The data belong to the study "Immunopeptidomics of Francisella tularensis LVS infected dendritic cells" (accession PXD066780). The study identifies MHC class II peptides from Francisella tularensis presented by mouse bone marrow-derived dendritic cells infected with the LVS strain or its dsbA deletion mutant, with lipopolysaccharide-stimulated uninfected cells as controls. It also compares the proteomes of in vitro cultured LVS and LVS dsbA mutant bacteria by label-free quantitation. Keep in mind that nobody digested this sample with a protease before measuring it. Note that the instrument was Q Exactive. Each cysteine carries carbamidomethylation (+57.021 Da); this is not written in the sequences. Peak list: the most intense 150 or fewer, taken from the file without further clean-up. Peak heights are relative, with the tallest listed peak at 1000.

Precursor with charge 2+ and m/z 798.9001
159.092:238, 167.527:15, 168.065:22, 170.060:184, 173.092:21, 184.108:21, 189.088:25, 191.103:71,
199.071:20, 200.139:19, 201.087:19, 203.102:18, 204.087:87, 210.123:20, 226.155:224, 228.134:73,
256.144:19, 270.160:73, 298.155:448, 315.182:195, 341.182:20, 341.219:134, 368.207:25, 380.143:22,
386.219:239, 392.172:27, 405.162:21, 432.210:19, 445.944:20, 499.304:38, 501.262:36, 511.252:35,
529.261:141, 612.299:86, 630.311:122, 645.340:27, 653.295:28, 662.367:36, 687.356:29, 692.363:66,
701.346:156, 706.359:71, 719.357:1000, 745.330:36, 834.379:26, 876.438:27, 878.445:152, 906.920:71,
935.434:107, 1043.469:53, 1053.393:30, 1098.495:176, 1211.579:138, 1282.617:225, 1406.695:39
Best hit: WKALYTDPKSSETA, probability 99%
Modified residues: none; Chemical formula: C72H109N17O24; Monoisotopic mass: 1595.7831 Da; Precursor mass error: +1.6 ppm; Explained intensity: 75%; Bonds covered: 7 of 13; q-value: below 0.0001; Protein: Retinoid-inducible serine carboxypeptidase (Scpep1, Q920A5); Measured neutral mass: 1595.786 Da; Order not fixed by the main ion series: W1-K2, P8-E12, T13-A14
Ion assignments: 159.092 imm W, 173.092 y2-H2O, 191.103 y2, 200.139 internal KA, 226.155 internal PK, 298.155 b2-NH3, 315.182 b2, 341.182 internal DPK, 368.207 b3-H2O, 380.143 internal YTD, 386.219 b3, 405.162 internal SSET, 432.210 internal KSSE, 499.304 b4, 529.261 internal PKSSE, 630.311 internal PKSSET, 645.340 b5-NH3, 662.367 b5, 701.346 y7-H2O, 719.357 y7, 834.379 y8, 878.445 b7, 935.434 y9, 1098.495 y10, 1211.579 y11, 1282.617 y12, 1406.695 b12